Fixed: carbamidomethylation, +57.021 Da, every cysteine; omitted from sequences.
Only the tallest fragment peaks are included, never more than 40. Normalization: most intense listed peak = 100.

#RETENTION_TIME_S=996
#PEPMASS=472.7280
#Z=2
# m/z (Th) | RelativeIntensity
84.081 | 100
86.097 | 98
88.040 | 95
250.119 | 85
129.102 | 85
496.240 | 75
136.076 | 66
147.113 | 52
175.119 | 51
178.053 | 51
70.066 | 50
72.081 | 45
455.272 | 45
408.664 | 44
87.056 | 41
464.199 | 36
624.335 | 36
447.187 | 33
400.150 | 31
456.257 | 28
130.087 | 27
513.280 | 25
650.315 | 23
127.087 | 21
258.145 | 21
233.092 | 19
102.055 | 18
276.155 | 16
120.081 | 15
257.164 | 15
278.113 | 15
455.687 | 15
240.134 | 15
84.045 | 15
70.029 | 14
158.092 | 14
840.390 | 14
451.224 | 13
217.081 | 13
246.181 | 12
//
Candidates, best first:
1. NYK(carb)GYEK (prob. 0.65)
2. (carb)-NYKGYEK (prob. 0.25)
3. something else (prob. 0.10)
The peaks do not settle the modification site.
Matched peaks for the first candidate:
mz,ion
84.045,Imm-E-H2O
84.081,Imm-K-NH3
87.056,a1
102.055,Imm-E
129.102,y1-H2O
130.087,y1-NH3
136.076,Imm-Y
147.113,y1
250.119,a2
258.145,y2-H2O
276.155,y2
278.113,b2
496.240,y4
650.315,y5-NH3

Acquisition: The material is from Homo sapiens. Sample details: treatment: bait: biotinylated LINC00955 RNA probe. The proteins were cleaved with trypsin. Instrument: Q Exactive HF (fragmentation by HCD).